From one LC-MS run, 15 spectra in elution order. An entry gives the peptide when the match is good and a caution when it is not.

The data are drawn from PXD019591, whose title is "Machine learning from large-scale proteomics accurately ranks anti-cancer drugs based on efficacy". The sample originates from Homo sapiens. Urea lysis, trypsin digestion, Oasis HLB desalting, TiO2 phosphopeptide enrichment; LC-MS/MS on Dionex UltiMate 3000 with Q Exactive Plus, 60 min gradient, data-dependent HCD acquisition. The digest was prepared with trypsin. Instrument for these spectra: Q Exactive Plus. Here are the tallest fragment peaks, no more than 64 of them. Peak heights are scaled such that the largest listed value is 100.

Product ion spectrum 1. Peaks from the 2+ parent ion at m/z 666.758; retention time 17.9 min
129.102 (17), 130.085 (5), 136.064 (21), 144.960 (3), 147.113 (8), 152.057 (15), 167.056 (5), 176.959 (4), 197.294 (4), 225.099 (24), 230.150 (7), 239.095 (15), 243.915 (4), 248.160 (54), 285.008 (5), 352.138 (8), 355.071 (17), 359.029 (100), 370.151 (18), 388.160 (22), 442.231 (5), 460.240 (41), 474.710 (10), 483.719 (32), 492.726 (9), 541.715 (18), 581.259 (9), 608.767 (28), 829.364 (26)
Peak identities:
129.102 y1-H2O
130.085 y1-NH3
147.113 y1
230.150 y2-H2O
248.160 y2
370.151 b3-H2O
388.160 b3
442.231 y4-H2O
460.240 y4
492.726 y10-H3PO4++
541.715 y10++
Interpretation: YSHSGSSS(ph)PDTK 65% or YSHSGS(ph)SSPDTK 10% or YSHSGSS(ph)SPDTK 5% or YSHS(ph)GSSSPDTK 5%

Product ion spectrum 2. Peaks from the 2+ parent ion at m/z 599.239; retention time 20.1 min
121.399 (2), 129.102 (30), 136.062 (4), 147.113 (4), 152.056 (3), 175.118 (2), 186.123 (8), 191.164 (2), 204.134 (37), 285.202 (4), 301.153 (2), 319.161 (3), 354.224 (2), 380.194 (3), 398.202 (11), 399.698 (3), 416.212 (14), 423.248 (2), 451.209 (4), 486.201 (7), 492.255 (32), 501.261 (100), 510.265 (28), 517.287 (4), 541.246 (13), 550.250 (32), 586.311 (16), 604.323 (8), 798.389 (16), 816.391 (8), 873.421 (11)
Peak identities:
129.102 y1-H2O
147.113 y1
186.123 y2-H2O
204.134 y2
285.202 b2
301.153 y3-H2O
319.161 y3
354.224 b3-H3PO4
398.202 y4-H2O
416.212 y4
486.201 y8-H3PO4++
517.287 b4-H3PO4
550.250 parent-H3PO4++
Interpretation: KRS(ph)YS(ph)PDGK 95%
Modifications: phosphorylation on S3 and phosphorylation on S5

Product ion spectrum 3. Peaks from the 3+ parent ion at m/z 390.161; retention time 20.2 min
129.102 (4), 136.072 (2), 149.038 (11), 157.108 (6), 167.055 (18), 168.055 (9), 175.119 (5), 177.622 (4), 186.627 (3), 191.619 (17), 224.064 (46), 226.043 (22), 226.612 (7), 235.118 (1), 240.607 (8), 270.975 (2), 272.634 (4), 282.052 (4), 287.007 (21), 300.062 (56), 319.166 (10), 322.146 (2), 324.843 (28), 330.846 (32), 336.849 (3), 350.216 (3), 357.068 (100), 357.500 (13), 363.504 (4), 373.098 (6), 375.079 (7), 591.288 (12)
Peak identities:
157.108 b2++
175.119 y1
191.619 b3-H3PO4++
240.607 b3++
357.500 parent-H3PO4+++
591.288 y5-H3PO4
Interpretation: RRS(ph)PSYS(ph)R 65% or RRS(ph)PS(ph)YSR 20%

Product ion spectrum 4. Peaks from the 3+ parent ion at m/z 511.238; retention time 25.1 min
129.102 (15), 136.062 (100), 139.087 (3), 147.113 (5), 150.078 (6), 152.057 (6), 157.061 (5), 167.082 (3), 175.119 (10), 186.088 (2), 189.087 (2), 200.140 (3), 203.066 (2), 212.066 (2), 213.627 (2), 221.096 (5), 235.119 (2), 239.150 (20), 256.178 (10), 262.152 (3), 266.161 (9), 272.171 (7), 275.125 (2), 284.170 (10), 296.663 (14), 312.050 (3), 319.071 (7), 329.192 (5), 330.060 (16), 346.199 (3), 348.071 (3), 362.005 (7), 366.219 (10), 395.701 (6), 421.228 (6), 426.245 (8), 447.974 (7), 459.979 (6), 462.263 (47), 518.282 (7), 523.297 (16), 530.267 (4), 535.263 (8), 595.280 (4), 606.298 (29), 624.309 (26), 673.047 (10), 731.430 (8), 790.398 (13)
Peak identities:
175.119 y1
186.088 b4-NH3++
213.627 y4++
262.152 y5++
296.663 y6-H2O++
329.192 y3
426.245 y4
523.297 y5
530.267 b6
Interpretation: RGSSAAAS(ph)PGSPPPGR 55% or RGSSAAASPGS(ph)PPPGR 35%

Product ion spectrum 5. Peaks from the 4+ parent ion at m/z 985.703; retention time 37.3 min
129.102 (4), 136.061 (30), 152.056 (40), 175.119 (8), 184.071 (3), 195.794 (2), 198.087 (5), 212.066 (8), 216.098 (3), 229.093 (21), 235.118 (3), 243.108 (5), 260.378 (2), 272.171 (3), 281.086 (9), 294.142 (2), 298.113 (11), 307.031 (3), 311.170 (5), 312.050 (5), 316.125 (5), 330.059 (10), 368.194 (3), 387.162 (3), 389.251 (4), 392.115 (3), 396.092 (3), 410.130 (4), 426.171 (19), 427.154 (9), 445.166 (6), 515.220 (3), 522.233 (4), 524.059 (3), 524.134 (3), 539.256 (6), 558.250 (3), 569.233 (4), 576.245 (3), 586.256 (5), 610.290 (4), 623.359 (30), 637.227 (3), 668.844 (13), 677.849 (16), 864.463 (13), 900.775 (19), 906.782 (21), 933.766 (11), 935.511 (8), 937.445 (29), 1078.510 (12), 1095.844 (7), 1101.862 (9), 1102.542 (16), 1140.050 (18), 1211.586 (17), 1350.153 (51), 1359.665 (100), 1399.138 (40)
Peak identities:
175.119 y1
198.087 ASG-H2O internal
212.066 b2-NH3
216.098 ASG internal
229.093 b2
235.118 PH internal
243.108 QN internal
298.113 b3-H3PO4
368.194 PQAA internal
387.162 SGQN internal
389.251 y3
396.092 b3
426.171 b4-H3PO4
539.256 b5-H3PO4
610.290 b6-H3PO4
623.359 y5
637.227 b5
668.844 y13-H2O++
677.849 y13++
864.463 y8
906.782 y27+++
935.511 y9
1101.862 y33+++
1211.586 y24++
1359.665 y27++
Interpretation: NNS(ph)QIASGQNQPQAAAGSHQLSMGQPHNAAGPSPHTLR 70% or NNSQIAS(ph)GQNQPQAAAGSHQLSMGQPHNAAGPSPHTLR 15%

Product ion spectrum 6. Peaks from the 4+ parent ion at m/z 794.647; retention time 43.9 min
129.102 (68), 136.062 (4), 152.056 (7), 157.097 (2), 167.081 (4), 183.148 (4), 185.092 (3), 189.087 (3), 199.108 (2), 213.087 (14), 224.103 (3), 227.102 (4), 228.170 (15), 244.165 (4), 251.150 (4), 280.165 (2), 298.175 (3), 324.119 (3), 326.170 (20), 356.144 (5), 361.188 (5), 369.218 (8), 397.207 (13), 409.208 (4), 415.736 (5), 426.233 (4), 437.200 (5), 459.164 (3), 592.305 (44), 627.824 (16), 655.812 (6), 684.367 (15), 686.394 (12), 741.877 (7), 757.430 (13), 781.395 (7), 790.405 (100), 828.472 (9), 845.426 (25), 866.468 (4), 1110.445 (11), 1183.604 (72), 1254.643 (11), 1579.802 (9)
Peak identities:
129.102 y1-H2O
157.097 PS-CO internal
167.081 PS-H2O internal
185.092 PS internal
199.108 PT internal
213.087 PD internal
227.102 PE internal
228.170 b2
244.165 y2
280.165 PSL-H2O internal
298.175 PSL internal
326.170 PDL internal
356.144 PEE internal
397.207 PDLA internal
426.233 PSLQ internal
459.164 PPPS(ph) internal
592.305 y11++
627.824 y12++
684.367 y13++
686.394 y6
741.877 y14++
757.430 y7
781.395 y15-H2O++
790.405 y15++
828.472 y8
845.426 y16-H2O++
1183.604 y11
1254.643 y12
1579.802 y15
Interpretation: VKPPPS(ph)PTTEGPSLQPDLAPEEAAGTQRPK 55% or VKPPPSPTTEGPS(ph)LQPDLAPEEAAGTQRPK 20% or VKPPPSPTT(ph)EGPSLQPDLAPEEAAGTQRPK 10% or VKPPPSPT(ph)TEGPSLQPDLAPEEAAGTQRPK 5%

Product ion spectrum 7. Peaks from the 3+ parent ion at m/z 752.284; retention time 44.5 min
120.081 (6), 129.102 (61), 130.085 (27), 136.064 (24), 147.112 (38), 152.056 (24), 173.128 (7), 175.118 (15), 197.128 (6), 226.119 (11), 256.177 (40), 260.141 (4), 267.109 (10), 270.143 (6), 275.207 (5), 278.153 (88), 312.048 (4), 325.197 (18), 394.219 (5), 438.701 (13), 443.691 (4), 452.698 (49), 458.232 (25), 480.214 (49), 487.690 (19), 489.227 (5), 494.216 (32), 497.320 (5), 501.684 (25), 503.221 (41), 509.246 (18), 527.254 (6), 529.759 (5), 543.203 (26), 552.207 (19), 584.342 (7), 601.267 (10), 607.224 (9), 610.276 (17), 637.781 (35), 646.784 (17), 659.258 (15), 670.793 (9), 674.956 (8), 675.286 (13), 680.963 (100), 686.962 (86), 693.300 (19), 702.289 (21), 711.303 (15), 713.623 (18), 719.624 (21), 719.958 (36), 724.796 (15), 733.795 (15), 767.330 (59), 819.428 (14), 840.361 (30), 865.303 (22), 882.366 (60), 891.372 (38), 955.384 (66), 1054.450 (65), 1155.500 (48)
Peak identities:
120.081 b2-NH3++
129.102 y1-H2O
130.085 y1-NH3
147.112 y1
256.177 b2
260.141 y2-H2O
267.109 EH internal
278.153 y2
325.197 b3-H3PO4
480.214 y4
501.684 b8-H3PO4++
552.207 b9-H3PO4++
607.224 b5-H3PO4
637.781 y11-H2O++
646.784 y11++
659.258 b11-H3PO4++
711.303 y12++
719.624 parent-H3PO4+++
719.958 parent-H3PO4+++ isotope
840.361 y7
865.303 b7-H3PO4
955.384 y8
1054.450 y9
1155.500 y10
Interpretation: RVS(ph)S(ph)DEEHTVDSC(cam)ISDMK 99%
Modifications: phosphorylation on S3, phosphorylation on S4 and carbamidomethylation on C13

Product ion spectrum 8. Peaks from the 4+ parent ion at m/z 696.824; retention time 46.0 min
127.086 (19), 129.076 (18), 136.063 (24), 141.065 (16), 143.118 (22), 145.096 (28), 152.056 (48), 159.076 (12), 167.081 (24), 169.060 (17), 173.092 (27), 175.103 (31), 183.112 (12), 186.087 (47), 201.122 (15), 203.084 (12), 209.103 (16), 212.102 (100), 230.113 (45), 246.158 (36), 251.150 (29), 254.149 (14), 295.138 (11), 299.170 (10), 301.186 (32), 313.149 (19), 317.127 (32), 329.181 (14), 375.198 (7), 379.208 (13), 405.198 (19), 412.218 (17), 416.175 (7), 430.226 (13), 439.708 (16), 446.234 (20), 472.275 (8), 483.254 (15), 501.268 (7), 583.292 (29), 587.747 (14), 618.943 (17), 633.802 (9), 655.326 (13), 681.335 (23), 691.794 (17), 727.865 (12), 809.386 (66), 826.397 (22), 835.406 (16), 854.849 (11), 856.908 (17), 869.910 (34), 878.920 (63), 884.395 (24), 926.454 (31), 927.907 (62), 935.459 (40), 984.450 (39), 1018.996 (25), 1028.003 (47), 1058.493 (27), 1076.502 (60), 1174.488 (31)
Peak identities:
141.065 b2-H2O
145.096 TA-CO internal
159.076 b2
173.092 TA internal
183.112 VT-H2O internal
186.087 GQ internal
201.122 VT internal
203.084 AM internal
209.103 HA internal
212.102 b3-H2O
230.113 b3
246.158 y2
251.150 LH internal
299.170 GQL internal
301.186 a4
317.127 MGQ internal
329.181 b4
375.198 y3
379.208 GLHA internal
405.198 y7++
412.218 b5-H2O
430.226 b5
439.708 y8-H3PO4++
446.234 y4
483.254 b6-H2O
501.268 b6
583.292 y5
587.747 y10++
618.943 y17+++
691.794 y12++
727.865 y14-H3PO4++
809.386 y7
835.406 y16-H3PO4++
878.920 y17-H3PO4++
884.395 y16++
927.907 y17++
935.459 y18-H3PO4++
984.450 y18++
1028.003 y20-H3PO4++
1076.502 y10-H3PO4
1174.488 y10
Interpretation: ASAVTAMGQLSSQGLHAPTS(ph)PEHAEAR 98%
Modifications: phosphorylation on S20

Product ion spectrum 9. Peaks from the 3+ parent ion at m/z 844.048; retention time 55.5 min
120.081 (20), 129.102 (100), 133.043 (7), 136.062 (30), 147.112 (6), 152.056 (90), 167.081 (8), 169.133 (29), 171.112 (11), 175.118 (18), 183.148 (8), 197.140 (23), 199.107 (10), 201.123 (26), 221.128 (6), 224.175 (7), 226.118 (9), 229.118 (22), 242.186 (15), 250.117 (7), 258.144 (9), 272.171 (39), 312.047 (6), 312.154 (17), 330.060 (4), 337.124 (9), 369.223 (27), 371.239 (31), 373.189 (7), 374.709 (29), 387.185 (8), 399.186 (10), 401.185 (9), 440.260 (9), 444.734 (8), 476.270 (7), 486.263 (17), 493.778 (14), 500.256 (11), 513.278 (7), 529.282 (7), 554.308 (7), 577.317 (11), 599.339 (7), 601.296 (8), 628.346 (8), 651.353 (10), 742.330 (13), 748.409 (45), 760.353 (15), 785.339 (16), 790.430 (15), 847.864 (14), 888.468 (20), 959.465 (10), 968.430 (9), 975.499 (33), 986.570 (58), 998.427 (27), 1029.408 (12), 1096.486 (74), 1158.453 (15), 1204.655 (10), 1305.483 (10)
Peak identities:
120.081 F immonium
133.043 C(cam) immonium
171.112 a2
175.118 y1
199.107 b2
272.171 y2
369.223 y3
374.709 y7++
440.260 y4
444.734 y9-H3PO4++
554.308 y5
651.353 y6
748.409 y7
760.353 b7
888.468 y9-H3PO4
968.430 b9-H2O
975.499 y10-H3PO4
Interpretation: TPPDTTFPEPTC(cam)LSAS(ph)PPNAPPR 85% or TPPDTTFPEPTC(cam)LS(ph)ASPPNAPPR 10%
Modifications: carbamidomethylation on C12 and phosphorylation on S16

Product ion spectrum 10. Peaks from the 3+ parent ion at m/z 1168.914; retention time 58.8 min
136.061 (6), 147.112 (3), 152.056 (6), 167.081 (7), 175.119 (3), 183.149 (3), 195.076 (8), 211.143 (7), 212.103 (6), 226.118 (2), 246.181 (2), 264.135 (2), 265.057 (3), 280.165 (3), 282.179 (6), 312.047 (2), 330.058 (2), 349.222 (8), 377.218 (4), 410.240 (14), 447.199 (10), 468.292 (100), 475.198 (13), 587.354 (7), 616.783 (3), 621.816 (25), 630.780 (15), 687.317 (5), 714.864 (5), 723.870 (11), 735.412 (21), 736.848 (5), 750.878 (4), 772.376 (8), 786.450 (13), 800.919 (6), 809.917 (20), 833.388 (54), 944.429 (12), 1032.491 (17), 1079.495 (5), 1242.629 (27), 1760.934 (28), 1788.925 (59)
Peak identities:
175.119 y1
183.149 PL-CO internal
211.143 PL internal
226.118 b3-H2O
265.057 PS(ph) internal
282.179 PLA internal
410.240 PQAL internal
468.292 y4
475.198 PS(ph)PL internal
621.816 y11++
735.412 y7-H3PO4
809.917 y15-H3PO4++
833.388 y7
944.429 y8-NH3
1032.491 y9
1242.629 y11
1760.934 a18
1788.925 b18
Interpretation: GSVPSPSPRPQALDATQVPS(ph)PLPLAQPST(ph)PPVR 45% or GSVPSPSPRPQALDATQVPS(ph)PLPLAQPS(ph)TPPVR 10%

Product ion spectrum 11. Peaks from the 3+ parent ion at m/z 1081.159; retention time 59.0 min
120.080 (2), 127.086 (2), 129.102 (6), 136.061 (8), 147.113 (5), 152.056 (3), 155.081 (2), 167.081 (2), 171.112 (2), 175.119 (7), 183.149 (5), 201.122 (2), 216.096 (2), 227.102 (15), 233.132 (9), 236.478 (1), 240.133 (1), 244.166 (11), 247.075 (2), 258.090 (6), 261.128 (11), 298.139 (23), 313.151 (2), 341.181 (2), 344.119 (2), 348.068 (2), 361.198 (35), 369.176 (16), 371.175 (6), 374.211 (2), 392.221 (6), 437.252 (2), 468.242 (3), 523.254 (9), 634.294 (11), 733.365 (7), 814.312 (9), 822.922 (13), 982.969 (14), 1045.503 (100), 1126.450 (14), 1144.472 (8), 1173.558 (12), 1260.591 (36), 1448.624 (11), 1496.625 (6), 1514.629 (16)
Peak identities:
127.086 PG-CO internal
155.081 PG internal
171.112 a2
175.119 y1
216.096 NT internal
227.102 PE internal
258.090 PC(cam) internal
298.139 PEA internal
313.151 PNT internal
361.198 y2
369.176 PEAA internal
371.175 PC(cam)L internal
468.242 PEAAV internal
523.254 y10++
634.294 y5
733.365 y6
814.312 b8-H2O
1045.503 y10
1126.450 b11-H2O
1144.472 b11
1173.558 y11
1260.591 y12
1496.625 b14-H2O
1514.629 b14
Interpretation: TPQPGS(ph)PSPNTPC(cam)LPEAAVSQPGSAVASDWR 50% or T(ph)PQPGSPSPNTPC(cam)LPEAAVSQPGSAVASDWR 20% or TPQPGSPS(ph)PNTPC(cam)LPEAAVSQPGSAVASDWR 15%

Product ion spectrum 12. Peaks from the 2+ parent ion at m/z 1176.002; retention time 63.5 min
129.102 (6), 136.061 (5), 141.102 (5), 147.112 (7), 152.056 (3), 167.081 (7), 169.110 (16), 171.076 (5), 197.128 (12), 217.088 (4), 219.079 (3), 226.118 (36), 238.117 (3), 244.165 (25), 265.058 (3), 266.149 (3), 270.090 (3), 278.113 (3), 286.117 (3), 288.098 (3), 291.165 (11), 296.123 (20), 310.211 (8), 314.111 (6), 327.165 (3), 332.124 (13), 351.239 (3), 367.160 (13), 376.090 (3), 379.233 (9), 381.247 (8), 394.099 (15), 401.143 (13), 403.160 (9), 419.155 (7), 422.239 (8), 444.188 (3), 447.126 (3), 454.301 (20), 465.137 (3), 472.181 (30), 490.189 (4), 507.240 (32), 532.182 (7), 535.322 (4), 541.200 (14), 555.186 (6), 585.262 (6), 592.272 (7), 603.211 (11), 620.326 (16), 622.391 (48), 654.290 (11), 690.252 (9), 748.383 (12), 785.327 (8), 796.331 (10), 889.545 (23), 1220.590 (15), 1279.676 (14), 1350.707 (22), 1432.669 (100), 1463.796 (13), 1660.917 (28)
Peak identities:
129.102 y1-H2O
147.112 y1
219.079 b2
278.113 a3
288.098 b3-H2O
291.165 y3
507.240 y5
620.326 y6
748.383 y7
1220.590 y11
1432.669 y13
Interpretation: MSSFDAS(ph)LPDMNNLQISEGSK 80% or MSS(ph)FDASLPDMNNLQISEGSK 10%

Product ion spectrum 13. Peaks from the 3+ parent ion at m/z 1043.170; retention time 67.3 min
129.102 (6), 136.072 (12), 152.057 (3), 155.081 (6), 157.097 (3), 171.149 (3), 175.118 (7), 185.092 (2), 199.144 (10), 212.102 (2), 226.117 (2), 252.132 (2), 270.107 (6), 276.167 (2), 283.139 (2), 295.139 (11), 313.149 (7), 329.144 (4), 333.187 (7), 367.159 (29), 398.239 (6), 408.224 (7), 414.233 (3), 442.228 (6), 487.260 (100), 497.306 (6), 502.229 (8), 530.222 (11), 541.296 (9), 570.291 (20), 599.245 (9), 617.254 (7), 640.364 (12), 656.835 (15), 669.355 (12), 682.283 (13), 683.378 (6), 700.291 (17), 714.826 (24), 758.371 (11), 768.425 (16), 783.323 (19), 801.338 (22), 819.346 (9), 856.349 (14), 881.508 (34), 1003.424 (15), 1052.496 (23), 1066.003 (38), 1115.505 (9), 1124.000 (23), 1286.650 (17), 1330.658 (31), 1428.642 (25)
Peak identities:
129.102 GV-CO internal
155.081 PG internal
157.097 GV internal
171.149 a2
175.118 y1
199.144 b2
212.102 PGG internal
252.132 PPG internal
270.107 PGD internal
276.167 y2
313.149 TPGG internal
329.144 GDGV internal
333.187 y3
367.159 PPGD internal
398.239 GVQL internal
487.260 y5
530.222 PPGDY internal
541.296 b6
570.291 y6-H3PO4
617.254 PPGDYS internal
640.364 b7
714.826 y14++
758.371 y8-H3PO4
768.425 b8
856.349 y8
881.508 b9
1003.424 y9
1124.000 y22++
1330.658 y14-H3PO4
1428.642 y14
Interpretation: VVLGDGVQLPPGDYSTTPGGTLFSTT(ph)PGGTR 80% or VVLGDGVQLPPGDYSTTPGGTLFS(ph)TTPGGTR 5%

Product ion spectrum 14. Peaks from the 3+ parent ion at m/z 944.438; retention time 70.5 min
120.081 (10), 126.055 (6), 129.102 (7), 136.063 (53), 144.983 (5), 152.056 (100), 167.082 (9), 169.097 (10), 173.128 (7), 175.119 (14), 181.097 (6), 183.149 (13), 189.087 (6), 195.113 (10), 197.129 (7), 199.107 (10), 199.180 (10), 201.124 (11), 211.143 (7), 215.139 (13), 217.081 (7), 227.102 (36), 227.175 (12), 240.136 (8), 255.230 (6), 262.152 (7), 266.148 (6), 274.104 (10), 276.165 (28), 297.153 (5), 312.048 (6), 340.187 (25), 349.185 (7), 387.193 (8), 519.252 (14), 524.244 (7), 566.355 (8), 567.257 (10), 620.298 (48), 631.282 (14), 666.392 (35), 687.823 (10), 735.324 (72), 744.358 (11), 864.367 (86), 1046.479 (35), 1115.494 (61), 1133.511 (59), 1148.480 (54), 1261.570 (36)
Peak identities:
173.128 a2
175.119 y1
181.097 TP-H2O internal
189.087 ST internal
199.107 TP internal
199.180 LL-CO internal
201.124 b2
217.081 ES internal
227.102 PE internal
227.175 LL internal
240.136 b3-H2O
274.104 SGE internal
276.165 y2
340.187 PEL internal
387.193 b4
519.252 y4
566.355 PELLL internal
567.257 y10-H3PO4++
620.298 y5
735.324 y6
864.367 y7
1046.479 y9-H3PO4
1133.511 y10-H3PO4
1148.480 b11
1261.570 b12
Interpretation: ISGESMESTPELLLISS(ph)LEDTNETR 90% or ISGESMESTPELLLIS(ph)SLEDTNETR 10%
Modifications: phosphorylation on S17

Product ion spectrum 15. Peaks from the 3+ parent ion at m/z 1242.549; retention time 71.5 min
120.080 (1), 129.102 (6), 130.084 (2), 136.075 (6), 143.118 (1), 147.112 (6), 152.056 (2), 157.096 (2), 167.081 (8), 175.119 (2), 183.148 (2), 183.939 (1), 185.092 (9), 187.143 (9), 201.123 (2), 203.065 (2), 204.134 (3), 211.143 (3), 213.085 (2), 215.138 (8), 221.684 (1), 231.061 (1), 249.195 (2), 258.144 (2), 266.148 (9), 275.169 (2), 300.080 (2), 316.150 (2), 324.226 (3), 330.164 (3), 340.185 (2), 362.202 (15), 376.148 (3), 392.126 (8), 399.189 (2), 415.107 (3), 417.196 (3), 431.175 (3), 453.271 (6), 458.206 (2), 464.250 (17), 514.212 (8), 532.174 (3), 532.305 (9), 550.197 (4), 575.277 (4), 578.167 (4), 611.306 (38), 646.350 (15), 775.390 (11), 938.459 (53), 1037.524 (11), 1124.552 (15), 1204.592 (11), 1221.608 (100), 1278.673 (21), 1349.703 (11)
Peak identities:
129.102 y1-H2O
130.084 y1-NH3
136.075 Y immonium
147.112 y1
157.096 PS-CO internal
167.081 PS-H2O internal
183.148 PL-CO internal
185.092 PS internal
187.143 a2
201.123 LS internal
203.065 DS internal
211.143 PL internal
215.138 b2
231.061 DD internal
258.144 y2-NH3
275.169 y2
316.150 LDS internal
324.226 PLL internal
330.164 b3
362.202 y3
399.189 b4-H2O
417.196 b4
431.175 LDSD internal
453.271 PLLE internal
514.212 b5-H2O
532.305 y5
611.306 y11++
646.350 y6
775.390 y7
938.459 y8
1037.524 y9
1124.552 y10
1204.592 y11-NH3
1221.608 y11
Interpretation: TLDSDIS(ph)C(cam)PLLESDLAYSDDDVPSVYENGLSQK 40% or TLDSDISC(cam)PLLESDLAYS(ph)DDDVPSVYENGLSQK 25% or TLDSDISC(cam)PLLES(ph)DLAYSDDDVPSVYENGLSQK 15%